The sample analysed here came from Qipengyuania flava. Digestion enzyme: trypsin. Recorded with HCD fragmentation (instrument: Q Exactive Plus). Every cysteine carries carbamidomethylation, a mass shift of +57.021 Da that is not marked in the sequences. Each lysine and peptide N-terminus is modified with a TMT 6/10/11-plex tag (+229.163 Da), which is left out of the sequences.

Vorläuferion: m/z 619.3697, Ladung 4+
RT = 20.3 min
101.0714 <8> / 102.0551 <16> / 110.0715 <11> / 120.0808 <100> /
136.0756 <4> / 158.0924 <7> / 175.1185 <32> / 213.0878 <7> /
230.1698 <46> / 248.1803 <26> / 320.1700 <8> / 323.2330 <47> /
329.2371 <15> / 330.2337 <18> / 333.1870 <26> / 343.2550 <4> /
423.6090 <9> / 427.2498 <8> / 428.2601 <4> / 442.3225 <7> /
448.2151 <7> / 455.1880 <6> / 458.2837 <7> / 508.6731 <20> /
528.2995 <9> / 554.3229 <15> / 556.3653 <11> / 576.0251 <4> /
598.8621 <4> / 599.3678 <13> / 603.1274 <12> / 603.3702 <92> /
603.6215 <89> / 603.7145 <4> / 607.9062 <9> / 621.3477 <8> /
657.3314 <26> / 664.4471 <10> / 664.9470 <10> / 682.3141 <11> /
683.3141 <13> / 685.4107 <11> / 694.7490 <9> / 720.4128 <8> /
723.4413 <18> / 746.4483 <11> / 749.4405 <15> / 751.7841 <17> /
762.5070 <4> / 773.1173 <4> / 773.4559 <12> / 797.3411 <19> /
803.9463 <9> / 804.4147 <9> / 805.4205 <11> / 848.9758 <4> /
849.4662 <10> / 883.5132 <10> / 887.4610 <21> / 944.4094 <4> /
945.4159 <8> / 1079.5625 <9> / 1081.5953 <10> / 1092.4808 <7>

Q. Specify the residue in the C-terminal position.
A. Arginine (R)

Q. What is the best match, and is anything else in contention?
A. VINESDM[Oxidation]ILKPDLKR (0.99)

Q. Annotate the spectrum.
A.
  603.37 prec-CH4SO 4+
  603.62 prec-CH4SO 4+ 13C
  323.23 y3 2+
  230.17 intact tag
  175.12 y1
  887.46 b6
  102.06 imm(E)
  329.24 b1
  685.41 b4
  556.37 b3
  664.95 y7 2+ 13C
  849.47 b11-NH3 2+
  664.45 y7 2+
  607.91 y6 2+
  442.32 b2
  158.09 y1-NH3
  848.98 b11-H2O 2+

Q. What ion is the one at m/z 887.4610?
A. That peak, m/z 887.4610, is b6: the first 6 residues (VINESD), charge 1+.

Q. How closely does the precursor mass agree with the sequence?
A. Calc. m/z 619.3709, error -2.0 ppm.

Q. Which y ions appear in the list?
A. y1, y3, y6 and y7.